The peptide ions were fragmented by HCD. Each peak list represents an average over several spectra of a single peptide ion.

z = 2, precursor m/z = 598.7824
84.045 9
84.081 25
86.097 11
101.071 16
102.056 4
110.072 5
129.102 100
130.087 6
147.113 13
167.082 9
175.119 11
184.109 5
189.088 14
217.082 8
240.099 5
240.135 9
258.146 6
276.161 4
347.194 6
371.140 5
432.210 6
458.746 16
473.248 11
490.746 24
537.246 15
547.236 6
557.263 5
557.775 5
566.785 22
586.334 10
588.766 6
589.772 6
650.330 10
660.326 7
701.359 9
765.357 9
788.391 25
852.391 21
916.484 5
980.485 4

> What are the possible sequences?
SEKSDLGGTM[Oxidation]R
Posterior probability: 99%
Next best: nothing close

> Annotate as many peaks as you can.
imm. E-H2O = 84.05; imm. K-NH3 = 84.08; imm. L/I = 86.10; imm. E = 102.06; y1 = 175.12; a2 = 189.09; b2 = 217.08; b4 = 432.21; y9-CH4SO++ = 458.75; y5-CH4SO = 473.25; y9++ = 490.75; y5 = 537.25; b5 = 547.24; precursor-CH4SO++ = 566.79; y6-CH4SO = 586.33; precursor-H2O++ = 589.77; y6 = 650.33; b6 = 660.33; y7-CH4SO = 701.36; y7 = 765.36; y8-CH4SO = 788.39; y8 = 852.39; y9-CH4SO = 916.48; y9 = 980.49